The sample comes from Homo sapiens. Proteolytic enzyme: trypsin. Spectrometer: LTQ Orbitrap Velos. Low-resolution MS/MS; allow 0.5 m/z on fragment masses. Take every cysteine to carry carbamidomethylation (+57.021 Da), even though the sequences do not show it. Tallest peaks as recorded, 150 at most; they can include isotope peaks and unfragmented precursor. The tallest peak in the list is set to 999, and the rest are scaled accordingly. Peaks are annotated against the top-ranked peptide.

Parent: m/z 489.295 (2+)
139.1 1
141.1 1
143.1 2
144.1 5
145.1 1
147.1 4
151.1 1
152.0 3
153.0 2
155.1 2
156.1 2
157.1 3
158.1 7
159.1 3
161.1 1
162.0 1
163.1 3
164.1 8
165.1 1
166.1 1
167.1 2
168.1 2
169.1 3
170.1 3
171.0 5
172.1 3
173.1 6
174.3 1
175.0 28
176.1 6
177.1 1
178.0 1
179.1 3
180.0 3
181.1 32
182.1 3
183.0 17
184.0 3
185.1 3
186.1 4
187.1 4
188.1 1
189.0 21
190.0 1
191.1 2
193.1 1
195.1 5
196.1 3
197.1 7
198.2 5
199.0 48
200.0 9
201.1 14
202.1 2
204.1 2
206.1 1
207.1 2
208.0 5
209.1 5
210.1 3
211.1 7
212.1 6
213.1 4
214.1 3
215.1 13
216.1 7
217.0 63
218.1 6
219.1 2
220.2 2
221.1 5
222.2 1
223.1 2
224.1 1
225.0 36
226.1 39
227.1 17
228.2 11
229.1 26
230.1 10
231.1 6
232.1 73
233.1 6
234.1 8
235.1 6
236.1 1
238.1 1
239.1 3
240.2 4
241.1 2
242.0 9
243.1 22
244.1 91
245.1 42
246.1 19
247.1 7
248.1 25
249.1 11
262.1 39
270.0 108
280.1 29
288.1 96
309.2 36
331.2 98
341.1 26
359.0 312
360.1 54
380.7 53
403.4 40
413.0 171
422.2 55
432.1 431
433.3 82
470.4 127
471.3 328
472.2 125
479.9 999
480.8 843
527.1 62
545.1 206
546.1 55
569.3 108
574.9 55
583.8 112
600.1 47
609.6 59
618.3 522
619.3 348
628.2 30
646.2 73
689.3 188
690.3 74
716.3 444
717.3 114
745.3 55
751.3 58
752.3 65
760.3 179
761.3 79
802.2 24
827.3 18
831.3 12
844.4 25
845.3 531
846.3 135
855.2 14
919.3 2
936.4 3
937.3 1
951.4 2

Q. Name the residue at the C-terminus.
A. That is arginine (R).

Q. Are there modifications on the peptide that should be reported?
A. Yes, the peptide carries a SILAC label on K1 and a heavy SILAC label on R7.

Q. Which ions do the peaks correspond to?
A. y1 (181.1), y2 (309.2), y3 (422.2), y4 (569.3), y5 (716.3), y5 2+ (359.0), y6 (845.3), b2 (262.1), b2-H2O (244.1), p-H2O 2+ (479.9), y5 13C (717.3), y6 13C (846.3)

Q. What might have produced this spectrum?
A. K[Label:2H(4)]EFFLQR[Label:13C(6)] - secure, 99%